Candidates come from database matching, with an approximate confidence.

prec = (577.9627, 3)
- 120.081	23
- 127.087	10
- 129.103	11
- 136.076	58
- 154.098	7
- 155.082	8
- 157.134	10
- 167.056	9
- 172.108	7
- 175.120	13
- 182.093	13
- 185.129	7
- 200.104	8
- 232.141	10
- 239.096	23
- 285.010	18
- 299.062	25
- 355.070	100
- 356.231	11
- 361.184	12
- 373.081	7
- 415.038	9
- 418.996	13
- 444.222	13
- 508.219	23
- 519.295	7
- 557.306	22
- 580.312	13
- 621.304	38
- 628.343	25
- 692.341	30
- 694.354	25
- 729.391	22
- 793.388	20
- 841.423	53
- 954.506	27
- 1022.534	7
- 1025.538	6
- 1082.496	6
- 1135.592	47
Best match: LAK[+43.0058]YIGSYTALM[+15.9949]EGR
Estimated confidence: 90%
Modified residues: carbamylation on K3 and oxidation on M12
Formula: C76H122N20O24S
Theoretical neutral mass: 1730.8662 Da
Source protein: Acetate kinase (ackA, A0ABD0BSG2)
Protein positions: 310-324
Species: Enterobacter cloacae
Residues whose order the peaks leave open: L1-A2, I5-Y8
Marked peaks:
m/z 136.08: Imm-Y
m/z 157.13: a2
m/z 175.12: y1
m/z 185.13: b2
m/z 232.14: y2
m/z 356.23: b3
m/z 361.18: y3
m/z 444.22: y4-CH4SO
m/z 508.22: y4
m/z 519.30: b4
m/z 557.31: y5-CH4SO
m/z 621.30: y5
m/z 628.34: y6-CH4SO
m/z 692.34: y6
m/z 729.39: y7-CH4SO
m/z 793.39: y7
m/z 1022.53: b9-H2O
m/z 1082.50: y10-H2O

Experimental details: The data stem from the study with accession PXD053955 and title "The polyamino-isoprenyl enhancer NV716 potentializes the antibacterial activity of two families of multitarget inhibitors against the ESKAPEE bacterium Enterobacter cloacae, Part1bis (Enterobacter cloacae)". Source species: Enterobacter cloacae. Sample conditions: strain: ATCC 23355; material: cell lysate; extract: streptavidin enrichment of click-labelled proteins. enzyme=trypsin. Instrument of acquisition: Q Exactive Plus. Fragment peaks have been charge-reduced to 1+ wherever their charge could be determined.